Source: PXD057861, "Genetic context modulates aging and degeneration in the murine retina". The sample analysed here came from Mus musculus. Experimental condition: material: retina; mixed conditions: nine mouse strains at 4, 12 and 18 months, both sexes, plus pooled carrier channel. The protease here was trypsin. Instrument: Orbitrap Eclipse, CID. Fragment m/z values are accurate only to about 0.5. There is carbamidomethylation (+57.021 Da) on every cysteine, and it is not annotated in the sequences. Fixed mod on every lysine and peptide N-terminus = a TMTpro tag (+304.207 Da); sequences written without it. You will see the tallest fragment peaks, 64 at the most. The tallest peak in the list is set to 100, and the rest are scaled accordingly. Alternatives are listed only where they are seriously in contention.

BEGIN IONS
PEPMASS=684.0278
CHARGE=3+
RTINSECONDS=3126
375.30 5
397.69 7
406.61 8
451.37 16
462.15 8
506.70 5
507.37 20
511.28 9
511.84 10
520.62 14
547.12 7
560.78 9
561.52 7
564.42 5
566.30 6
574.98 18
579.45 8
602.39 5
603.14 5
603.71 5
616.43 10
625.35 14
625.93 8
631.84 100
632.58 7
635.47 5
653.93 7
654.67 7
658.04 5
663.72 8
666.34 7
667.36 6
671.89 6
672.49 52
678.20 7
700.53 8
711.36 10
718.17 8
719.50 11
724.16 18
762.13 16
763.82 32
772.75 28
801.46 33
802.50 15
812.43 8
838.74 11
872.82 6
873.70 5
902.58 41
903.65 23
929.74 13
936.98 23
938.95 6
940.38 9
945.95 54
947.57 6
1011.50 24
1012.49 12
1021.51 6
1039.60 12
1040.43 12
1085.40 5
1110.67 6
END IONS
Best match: SDFGTQAHTGQLQSIR
Confidence: 0.99
Modifications: only the fixed ones | Molecular formula: C81[13C]7H141N25[15N]2O29 | Mass error: +2.5 ppm | Matched intensity: 40% | Bond coverage: 10 of 15 | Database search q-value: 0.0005 | Source protein: Beta-crystallin A2 (Cryba2, Q9JJV1) | Position in protein: 178-193 | Protein's organism: Mus musculus | Measured neutral mass: 2049.062 Da
Annotation: y3 (375.30) | b2 (507.37) | y9-H2O++ (511.28) | y9++ (520.62) | b8++ (574.98) | y5 (616.43) | b9++ (625.35) | b10++ (653.93) | b4 (711.36) | b11++ (718.17) | y14++ (772.75) | y7 (801.46) | y7 isotope (802.50) | b5 (812.43) | b13++ (838.74) | y8 (902.58) | y8 isotope (903.65) | b15-H2O++ (929.74) | b6 (940.38) | b7 (1011.50) | b7 isotope (1012.49) | y9 (1039.60) | y10 (1110.67)